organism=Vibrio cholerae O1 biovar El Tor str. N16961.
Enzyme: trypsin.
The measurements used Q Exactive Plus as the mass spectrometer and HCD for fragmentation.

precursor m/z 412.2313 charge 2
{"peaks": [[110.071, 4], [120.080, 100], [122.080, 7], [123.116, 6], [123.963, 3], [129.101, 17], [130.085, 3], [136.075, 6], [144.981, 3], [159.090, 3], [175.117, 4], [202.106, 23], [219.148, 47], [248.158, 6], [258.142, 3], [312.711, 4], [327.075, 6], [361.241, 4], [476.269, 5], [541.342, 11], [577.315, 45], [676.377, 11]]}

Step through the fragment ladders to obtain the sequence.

Precursor m/z = 412.2313, charge = 2+, neutral mass = 822.448 Da.

Reading from the C-terminal end, the y series starts at water plus a proton (19.018):
y2 248.158: +229.140 = a gap (could be K + T, in either order)
y3 361.241: +113.083 = L/I
y4 476.269: +115.028 = D
y5 577.315: +101.046 = T
y6 676.377: +99.062 = V
From the final y ion to the full peptide (MH+): 147.08 = F

These singly charged ions give only part of the sequence: FVTDL[229.140]. Read L as L or I.

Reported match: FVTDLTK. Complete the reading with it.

The gap of 229.140 is TK, calculated 229.143.
The whole peptide comes to 822.449 Da, against 822.448 measured.

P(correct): 99%
Assigned peaks: imm. F at 120.080, y1-H2O+ at 129.101, y1-NH3+ at 130.085, a2+ at 219.148, y2+ at 248.158, y3+ at 361.241, y4+ at 476.269, y5+ at 577.315, y6+ at 676.377